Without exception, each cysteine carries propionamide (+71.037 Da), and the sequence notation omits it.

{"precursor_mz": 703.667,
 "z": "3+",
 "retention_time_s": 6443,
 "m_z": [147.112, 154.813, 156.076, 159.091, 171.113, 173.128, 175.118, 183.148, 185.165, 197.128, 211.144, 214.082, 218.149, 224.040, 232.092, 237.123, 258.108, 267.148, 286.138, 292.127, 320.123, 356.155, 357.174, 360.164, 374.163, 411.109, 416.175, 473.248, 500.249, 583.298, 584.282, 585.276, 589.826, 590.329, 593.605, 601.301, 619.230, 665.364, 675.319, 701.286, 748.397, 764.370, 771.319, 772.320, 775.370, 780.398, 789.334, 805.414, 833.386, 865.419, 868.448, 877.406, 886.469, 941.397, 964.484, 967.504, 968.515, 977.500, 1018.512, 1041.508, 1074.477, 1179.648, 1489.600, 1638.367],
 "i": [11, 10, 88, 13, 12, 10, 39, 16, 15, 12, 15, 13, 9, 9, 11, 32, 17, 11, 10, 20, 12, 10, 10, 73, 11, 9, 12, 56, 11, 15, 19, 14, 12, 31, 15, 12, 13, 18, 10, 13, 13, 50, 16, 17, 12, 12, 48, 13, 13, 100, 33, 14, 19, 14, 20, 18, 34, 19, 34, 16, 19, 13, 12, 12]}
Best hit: SGSAADTQAVADAVTYQLGFH
Probability: 99%
Modifications: none
Molecular formula: C91H137N25O33
Backbone bonds with an ion: 11 of 20
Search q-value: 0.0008
Protein match: Proteasome subunit beta type-6 (PSMB6, P28072)
Species: Homo sapiens
Termini: one end was not made by the enzyme
Stretches of unproven order: S1-S3, D6-A9, V10-D12, G19-F20
Ions assigned: y1 at 156.076, y3 at 360.164, y4 at 473.248, y5 at 601.301, y6 at 764.370, y7 at 865.419, y8 at 964.484, b3 at 232.092, b5 at 374.163, b9 at 789.334, b12 at 1074.477, y5-17 at 584.282, b3-18 at 214.082, b5-18 at 356.155, b9-18 at 771.319, int(AV) at 171.113, int(AAD) at 258.108, int(VAD) at 286.138, int(YQ) at 292.127, int(AVAD) at 357.174, int(ADTQ) at 416.175

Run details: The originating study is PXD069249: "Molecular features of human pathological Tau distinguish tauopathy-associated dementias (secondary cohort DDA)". The sample material stems from Homo sapiens. Digestion: trypsin. MS2 spectra: HCD, acquired on Q Exactive HF.